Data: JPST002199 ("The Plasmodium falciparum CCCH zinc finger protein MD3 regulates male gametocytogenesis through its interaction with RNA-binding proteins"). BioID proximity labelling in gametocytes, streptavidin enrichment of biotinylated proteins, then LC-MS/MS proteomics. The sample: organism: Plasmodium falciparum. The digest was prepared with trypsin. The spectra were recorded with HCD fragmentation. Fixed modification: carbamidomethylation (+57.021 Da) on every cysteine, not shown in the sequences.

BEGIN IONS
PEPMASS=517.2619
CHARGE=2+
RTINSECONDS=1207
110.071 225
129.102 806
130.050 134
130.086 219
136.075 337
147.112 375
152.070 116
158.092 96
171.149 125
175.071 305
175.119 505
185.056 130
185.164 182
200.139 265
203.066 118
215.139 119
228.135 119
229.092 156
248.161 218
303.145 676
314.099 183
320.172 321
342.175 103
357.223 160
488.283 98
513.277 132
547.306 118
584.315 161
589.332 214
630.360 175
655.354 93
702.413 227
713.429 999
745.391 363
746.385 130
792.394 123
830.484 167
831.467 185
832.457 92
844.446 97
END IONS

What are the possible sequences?
DSEINNITK
Confidence: 99%

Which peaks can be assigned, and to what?
147.112: y_1, 248.161: y_2, 589.332: y_5, 702.413: y_6, 831.467: y_7, 203.066: b_2, 129.102: y_1-H2O, 130.086: y_1-NH3, 185.056: b_2-H2O, 314.099: b_3-H2O, 175.071: a_2, 342.175: int. INN

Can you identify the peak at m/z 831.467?
m/z: 831.467 | Ion: y_7 | Description: the last 7 residues (EINNITK), charge 1+